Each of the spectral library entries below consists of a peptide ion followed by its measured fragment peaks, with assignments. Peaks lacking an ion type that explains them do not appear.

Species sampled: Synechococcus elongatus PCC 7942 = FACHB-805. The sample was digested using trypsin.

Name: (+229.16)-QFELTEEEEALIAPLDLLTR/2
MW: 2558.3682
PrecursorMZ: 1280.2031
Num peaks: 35
120.08 13 immonium F
175.12 46 y1+
211.14 8 internal PL
230.17 100 tag ion
326.17 19 internal PLD
330.23 25 a1+
358.23 62 b1+
439.26 9 internal PLDL
477.30 9 a2+
502.34 92 y4+
505.30 24 b2+
606.35 13 a3+
634.34 54 b3+
747.42 31 b4+
827.50 25 y7+
848.47 17 b5+
898.54 21 y8+
977.51 14 b6+
1011.62 10 y9+
1106.56 14 b7+
1124.71 8 y10+
1125.71 10 y10+ isotope
1195.74 17 y11+
1235.60 13 b8+
1324.78 8 y12+
1364.65 16 b9+
1435.68 22 b10+
1453.82 9 y13+
1454.83 11 y13+ isotope
1548.76 14 b11+
1549.77 17 b11+ isotope
1812.96 13 y16+
1813.96 19 y16+ isotope
1926.05 10 y17+
1927.05 19 y17+ isotope
Probability: 0.90

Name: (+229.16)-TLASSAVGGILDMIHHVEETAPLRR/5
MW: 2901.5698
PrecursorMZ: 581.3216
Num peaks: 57
110.07 52 immonium H
143.12 40 internal AV-CO
157.10 7 internal VG
171.11 13 internal AV
175.12 57 y1+
209.14 9 internal HV-CO
214.12 13 internal VGG
228.13 41 internal AVG
229.12 13 internal LD
230.17 9 tag ion
237.13 10 internal HV
275.13 16 internal HH
331.22 22 b1+
357.22 13 y6++
360.16 10 internal LDM
444.30 61 b2+
448.91 16 y11+++
486.27 7 y8++
497.22 7 internal DMIH
515.34 48 b3+
524.33 8 y4-NH3+
530.29 9 y13+++
535.80 20 y9++
541.36 13 y4+
568.63 16 y14+++
584.36 34 b4-H2O+
595.82 12 y10-NH3++
602.37 40 b4+
604.33 65 y10++
606.32 28 y15+++
661.41 14 a5+
664.35 13 y11-NH3++
671.39 94 b5-H2O+
672.86 74 y11++
682.03 9 y18+++
682.37 18 y18+++ isotope
689.40 88 b5+
713.44 8 y6+
729.40 32 y12++
732.45 17 a6+
742.43 28 b6-H2O+
760.44 100 b6+
786.41 7 y13-NH3++
794.92 62 y13++
842.48 7 y7+
843.93 16 y14-NH3++
852.44 84 y14++
900.47 9 y15-NH3++
908.98 75 y15++
954.50 9 y8-NH3+
971.53 9 y8+
973.55 7 b9+
1022.54 18 y18++
1053.57 10 y9-NH3+
1070.60 12 y9+
1190.63 11 y10-NH3+
1207.65 8 y10+
Probability: 0.99

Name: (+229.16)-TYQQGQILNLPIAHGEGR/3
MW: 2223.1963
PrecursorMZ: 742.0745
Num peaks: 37
110.07 23 immonium H
136.08 9 immonium Y
158.09 7 y1-NH3+
175.12 26 y1+
183.15 12 internal LP-CO
186.09 18 internal QG
200.14 7 internal LN-CO
209.10 5 internal AH
211.14 7 internal LP
228.13 12 internal LN
230.17 40 tag ion
232.14 12 y2+
278.14 8 y5++
282.18 5 internal PIA
314.15 7 internal QQG
331.22 14 b1+
341.22 6 internal ILN
418.20 15 y4+
418.72 15 y8++
494.28 27 b2+
555.26 17 y5+
594.34 6 a3+
622.34 42 b3+
626.30 24 y6+
739.38 11 y7+
750.40 26 b4+
807.42 24 b5+
836.44 100 y8+
907.48 16 a6+
935.48 71 b6+
949.52 12 y9+
1046.54 5 y10-NH3+
1048.56 21 b7+
1063.57 23 y10+
1161.65 7 b8+
1176.65 14 y11+
1275.69 11 b9+
Probability: 0.99

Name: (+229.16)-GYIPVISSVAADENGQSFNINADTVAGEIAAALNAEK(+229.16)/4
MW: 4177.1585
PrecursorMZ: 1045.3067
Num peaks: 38
120.08 16 immonium F
136.08 17 immonium Y
185.13 7 internal IA
186.09 10 internal GQ
187.07 8 internal AD
197.13 6 internal PV
217.08 7 internal DT
228.13 10 internal NI
230.17 46 tag ion
245.08 7 internal DE
258.11 15 internal AAD
300.16 6 internal GEI
376.28 65 y1+
422.26 7 a2+
450.26 29 b2+
505.32 37 y2+
535.34 13 a3+
563.34 100 b3+
576.36 32 y3+
673.37 7 y4-NH3+
690.40 63 y4+
731.47 7 a5+
759.46 94 b5+
803.48 49 y5+
872.54 40 b6+
874.52 35 y6+
945.56 34 y7+
959.58 16 b7+
1016.59 40 y8+
1028.60 26 b8-H2O+
1127.67 9 b9-H2O+
1129.68 13 y9+
1145.68 19 b9+
1216.71 21 b10+
1287.75 10 b11+
1315.74 16 y11+
1386.78 16 y12+
1402.79 7 b12+
Probability: 0.90